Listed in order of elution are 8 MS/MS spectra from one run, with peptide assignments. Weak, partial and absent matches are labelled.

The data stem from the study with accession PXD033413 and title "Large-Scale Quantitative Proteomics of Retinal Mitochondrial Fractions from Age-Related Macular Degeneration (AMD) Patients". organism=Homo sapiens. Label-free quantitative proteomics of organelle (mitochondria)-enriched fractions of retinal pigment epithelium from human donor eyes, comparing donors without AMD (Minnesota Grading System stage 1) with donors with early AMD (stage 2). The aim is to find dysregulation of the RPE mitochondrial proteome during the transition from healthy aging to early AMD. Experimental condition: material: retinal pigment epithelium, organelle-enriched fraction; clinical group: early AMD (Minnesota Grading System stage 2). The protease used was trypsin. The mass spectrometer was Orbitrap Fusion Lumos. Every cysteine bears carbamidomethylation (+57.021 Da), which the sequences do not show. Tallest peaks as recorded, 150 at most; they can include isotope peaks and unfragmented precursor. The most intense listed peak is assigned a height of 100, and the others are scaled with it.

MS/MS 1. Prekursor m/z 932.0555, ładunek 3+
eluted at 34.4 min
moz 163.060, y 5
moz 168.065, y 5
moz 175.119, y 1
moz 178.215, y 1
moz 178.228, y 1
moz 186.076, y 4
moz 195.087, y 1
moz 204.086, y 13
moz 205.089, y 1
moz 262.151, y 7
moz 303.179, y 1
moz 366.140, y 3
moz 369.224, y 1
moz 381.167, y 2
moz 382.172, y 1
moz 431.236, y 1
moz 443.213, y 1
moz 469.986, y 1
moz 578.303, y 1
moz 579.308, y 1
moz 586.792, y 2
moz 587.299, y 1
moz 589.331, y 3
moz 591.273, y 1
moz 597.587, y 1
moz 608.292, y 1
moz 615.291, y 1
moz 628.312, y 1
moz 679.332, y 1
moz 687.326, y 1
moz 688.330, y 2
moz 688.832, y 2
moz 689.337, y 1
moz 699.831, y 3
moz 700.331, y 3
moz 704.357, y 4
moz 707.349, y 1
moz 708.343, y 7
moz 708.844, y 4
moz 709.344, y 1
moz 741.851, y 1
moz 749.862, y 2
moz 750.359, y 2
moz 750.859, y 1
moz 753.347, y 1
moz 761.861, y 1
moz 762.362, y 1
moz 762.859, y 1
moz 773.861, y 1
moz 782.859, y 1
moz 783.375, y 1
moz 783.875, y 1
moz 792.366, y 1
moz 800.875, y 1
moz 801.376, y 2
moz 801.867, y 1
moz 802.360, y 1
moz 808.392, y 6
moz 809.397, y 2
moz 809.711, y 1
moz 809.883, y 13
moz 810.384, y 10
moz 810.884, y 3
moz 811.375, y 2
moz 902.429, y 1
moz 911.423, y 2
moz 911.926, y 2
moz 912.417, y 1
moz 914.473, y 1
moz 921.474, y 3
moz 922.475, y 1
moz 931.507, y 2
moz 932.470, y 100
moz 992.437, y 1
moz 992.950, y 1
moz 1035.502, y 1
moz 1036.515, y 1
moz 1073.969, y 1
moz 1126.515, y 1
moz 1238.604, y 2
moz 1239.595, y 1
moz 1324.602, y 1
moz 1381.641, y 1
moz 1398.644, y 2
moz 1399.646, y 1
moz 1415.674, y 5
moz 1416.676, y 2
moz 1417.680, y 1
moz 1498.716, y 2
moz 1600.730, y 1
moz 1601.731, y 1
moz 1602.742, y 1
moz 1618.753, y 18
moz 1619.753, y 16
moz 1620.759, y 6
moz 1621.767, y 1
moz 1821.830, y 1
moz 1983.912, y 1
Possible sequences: unassigned

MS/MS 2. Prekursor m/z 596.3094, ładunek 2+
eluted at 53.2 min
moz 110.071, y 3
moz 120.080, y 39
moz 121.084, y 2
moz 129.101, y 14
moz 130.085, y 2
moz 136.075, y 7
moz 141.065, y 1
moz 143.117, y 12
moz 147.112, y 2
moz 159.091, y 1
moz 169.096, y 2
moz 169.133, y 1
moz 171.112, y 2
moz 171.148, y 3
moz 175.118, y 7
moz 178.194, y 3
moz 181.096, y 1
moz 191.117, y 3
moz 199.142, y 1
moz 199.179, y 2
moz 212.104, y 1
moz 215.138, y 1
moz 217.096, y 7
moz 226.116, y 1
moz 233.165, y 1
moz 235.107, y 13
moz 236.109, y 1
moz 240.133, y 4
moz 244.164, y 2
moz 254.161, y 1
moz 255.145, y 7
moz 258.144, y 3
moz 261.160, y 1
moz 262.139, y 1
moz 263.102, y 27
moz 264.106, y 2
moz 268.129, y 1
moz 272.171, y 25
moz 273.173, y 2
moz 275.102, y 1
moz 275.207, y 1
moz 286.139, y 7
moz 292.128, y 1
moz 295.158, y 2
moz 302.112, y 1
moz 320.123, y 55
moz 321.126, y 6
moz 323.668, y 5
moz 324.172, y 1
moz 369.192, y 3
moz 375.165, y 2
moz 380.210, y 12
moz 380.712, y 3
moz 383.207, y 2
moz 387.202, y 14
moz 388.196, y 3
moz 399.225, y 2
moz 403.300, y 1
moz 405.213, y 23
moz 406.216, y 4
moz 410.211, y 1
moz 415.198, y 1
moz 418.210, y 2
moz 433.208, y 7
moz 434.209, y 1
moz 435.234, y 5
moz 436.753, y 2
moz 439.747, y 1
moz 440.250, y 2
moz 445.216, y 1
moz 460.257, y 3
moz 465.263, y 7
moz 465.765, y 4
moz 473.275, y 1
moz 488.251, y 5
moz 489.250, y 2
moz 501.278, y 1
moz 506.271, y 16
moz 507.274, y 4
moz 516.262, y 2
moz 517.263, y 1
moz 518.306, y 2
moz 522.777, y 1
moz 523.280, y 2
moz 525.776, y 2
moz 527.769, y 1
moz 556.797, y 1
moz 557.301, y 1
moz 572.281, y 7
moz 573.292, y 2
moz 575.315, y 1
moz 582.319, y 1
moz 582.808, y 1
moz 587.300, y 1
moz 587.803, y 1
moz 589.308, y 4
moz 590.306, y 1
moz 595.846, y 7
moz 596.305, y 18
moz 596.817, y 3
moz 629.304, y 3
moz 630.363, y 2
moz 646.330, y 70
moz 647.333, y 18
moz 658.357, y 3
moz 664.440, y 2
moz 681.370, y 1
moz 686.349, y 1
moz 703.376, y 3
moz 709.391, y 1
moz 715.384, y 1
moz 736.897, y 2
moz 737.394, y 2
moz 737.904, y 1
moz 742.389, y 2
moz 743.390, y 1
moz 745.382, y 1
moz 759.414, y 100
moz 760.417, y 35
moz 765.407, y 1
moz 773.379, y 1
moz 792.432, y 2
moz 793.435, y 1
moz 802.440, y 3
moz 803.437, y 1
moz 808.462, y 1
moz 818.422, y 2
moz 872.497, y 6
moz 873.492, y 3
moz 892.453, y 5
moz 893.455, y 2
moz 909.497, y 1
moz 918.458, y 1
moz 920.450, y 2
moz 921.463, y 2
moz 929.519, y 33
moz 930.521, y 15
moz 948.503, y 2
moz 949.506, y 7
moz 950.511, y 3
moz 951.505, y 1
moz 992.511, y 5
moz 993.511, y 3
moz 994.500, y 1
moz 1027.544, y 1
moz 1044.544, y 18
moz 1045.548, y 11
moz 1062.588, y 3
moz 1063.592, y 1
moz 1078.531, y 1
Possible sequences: no confident match
Part of the spectrum fits: KLFVQDLATR (2+), giving 175.118 = y1 | 575.315 = y5 | 703.376 = y6 | 802.440 = y7 | 949.506 = y8 | 1062.588 = y9

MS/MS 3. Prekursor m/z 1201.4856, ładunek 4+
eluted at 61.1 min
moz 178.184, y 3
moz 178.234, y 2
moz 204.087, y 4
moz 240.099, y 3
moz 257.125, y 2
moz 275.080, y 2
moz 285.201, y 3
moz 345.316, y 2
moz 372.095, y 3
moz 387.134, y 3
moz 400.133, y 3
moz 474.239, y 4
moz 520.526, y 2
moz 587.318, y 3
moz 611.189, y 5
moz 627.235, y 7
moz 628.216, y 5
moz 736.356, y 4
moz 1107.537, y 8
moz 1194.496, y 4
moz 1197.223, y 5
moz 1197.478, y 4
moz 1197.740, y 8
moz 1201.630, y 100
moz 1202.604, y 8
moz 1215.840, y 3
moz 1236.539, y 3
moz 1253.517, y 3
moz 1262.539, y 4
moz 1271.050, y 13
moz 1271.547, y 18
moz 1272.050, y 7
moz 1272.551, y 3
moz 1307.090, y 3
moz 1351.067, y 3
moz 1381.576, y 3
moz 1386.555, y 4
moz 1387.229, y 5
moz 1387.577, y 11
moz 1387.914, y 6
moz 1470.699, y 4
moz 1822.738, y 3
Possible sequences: no peptide assigned

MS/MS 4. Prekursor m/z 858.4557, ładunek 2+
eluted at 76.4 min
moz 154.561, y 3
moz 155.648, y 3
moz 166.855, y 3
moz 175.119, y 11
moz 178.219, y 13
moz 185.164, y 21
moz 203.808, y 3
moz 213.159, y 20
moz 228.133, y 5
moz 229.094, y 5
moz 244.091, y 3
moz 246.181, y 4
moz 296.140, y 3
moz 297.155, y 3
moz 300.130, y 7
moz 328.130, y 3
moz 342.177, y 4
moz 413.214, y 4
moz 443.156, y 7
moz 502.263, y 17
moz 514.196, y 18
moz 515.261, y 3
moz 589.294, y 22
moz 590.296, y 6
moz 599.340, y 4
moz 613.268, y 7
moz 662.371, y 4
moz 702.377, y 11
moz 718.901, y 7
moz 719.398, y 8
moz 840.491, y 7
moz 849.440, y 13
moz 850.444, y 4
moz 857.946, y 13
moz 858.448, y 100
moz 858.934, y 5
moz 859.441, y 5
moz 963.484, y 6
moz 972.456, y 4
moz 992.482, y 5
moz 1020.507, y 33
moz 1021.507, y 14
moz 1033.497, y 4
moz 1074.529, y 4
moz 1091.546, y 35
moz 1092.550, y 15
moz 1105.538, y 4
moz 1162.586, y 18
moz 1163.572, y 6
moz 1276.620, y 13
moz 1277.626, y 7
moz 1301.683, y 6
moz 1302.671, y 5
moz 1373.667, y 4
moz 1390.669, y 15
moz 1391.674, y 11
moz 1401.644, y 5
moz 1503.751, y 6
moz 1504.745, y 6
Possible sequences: no reliable match

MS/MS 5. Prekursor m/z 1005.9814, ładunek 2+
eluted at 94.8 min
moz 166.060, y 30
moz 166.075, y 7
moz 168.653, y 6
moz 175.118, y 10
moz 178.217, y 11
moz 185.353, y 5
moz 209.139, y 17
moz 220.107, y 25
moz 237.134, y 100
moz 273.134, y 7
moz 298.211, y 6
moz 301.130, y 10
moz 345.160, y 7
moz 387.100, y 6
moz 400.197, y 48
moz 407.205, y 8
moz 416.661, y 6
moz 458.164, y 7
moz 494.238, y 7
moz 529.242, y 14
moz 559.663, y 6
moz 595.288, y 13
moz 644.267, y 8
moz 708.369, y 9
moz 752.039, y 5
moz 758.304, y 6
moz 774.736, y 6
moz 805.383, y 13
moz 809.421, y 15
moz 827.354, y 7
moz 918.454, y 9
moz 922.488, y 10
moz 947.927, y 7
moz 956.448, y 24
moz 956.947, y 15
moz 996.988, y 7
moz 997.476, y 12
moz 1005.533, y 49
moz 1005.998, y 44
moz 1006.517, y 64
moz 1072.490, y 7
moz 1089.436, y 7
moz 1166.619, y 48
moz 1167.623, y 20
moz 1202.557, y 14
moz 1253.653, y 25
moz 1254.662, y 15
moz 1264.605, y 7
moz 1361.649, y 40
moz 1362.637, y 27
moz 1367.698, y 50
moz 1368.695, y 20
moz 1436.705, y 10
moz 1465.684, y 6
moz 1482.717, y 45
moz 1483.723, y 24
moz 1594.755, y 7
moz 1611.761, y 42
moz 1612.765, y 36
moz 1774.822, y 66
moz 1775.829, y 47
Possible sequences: unknown

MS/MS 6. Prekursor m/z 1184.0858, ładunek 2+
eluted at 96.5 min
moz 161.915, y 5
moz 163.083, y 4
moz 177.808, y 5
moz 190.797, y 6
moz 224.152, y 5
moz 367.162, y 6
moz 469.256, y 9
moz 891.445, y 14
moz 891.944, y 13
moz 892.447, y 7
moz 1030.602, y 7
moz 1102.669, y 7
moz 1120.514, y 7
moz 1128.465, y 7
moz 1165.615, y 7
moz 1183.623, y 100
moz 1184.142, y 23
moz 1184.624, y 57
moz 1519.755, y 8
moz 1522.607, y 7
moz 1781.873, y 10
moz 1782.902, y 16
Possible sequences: no confident match

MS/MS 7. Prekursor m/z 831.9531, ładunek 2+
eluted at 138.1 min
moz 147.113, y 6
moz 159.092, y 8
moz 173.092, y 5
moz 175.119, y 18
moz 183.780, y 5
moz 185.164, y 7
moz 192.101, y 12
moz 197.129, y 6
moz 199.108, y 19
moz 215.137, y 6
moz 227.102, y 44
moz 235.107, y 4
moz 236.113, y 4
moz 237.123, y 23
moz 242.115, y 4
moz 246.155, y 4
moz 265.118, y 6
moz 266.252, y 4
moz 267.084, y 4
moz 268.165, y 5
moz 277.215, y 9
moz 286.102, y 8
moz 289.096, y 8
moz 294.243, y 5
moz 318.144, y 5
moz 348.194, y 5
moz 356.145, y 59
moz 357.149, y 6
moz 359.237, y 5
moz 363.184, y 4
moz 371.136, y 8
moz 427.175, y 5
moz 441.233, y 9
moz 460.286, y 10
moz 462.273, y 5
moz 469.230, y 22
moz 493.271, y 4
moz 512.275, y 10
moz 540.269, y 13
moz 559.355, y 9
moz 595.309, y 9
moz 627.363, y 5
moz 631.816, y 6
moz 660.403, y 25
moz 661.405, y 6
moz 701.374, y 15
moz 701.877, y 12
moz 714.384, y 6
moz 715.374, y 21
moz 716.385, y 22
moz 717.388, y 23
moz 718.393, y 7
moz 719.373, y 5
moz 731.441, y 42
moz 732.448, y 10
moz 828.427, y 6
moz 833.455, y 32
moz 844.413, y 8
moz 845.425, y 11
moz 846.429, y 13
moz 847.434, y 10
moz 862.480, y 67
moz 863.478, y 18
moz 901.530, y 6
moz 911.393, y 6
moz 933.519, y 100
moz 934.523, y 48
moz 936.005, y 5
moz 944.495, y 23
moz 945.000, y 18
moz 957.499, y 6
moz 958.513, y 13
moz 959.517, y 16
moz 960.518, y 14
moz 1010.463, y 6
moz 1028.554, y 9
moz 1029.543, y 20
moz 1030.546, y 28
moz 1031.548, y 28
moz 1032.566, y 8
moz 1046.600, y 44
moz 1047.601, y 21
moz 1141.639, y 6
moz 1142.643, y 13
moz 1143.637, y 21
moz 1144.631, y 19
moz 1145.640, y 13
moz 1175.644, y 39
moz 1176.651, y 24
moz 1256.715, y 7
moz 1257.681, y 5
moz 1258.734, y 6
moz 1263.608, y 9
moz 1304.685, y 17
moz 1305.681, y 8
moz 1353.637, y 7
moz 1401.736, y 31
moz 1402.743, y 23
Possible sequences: unknown

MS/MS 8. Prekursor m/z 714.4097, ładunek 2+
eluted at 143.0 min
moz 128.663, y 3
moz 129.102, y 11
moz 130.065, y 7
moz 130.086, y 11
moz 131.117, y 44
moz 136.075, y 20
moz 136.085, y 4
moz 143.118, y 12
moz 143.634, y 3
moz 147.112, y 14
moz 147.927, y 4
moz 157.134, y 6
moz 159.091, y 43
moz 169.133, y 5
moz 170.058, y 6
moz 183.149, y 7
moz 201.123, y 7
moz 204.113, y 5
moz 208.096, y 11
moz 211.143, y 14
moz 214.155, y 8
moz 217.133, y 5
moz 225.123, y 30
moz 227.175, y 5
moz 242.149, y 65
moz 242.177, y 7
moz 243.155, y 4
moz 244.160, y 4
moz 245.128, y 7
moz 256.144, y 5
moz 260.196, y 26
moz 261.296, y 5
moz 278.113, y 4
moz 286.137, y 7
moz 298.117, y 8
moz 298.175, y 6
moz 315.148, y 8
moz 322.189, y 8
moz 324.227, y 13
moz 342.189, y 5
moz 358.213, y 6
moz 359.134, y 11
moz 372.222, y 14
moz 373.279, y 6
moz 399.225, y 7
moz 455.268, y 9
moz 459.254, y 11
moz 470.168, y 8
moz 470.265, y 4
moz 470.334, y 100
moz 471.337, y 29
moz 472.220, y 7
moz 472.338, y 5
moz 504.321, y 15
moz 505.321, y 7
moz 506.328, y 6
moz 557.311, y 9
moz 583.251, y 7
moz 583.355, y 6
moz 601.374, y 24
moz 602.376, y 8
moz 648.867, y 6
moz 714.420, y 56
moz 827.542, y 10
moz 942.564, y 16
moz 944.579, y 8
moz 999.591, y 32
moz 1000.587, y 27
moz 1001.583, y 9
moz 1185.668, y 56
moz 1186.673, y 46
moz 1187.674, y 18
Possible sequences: unassigned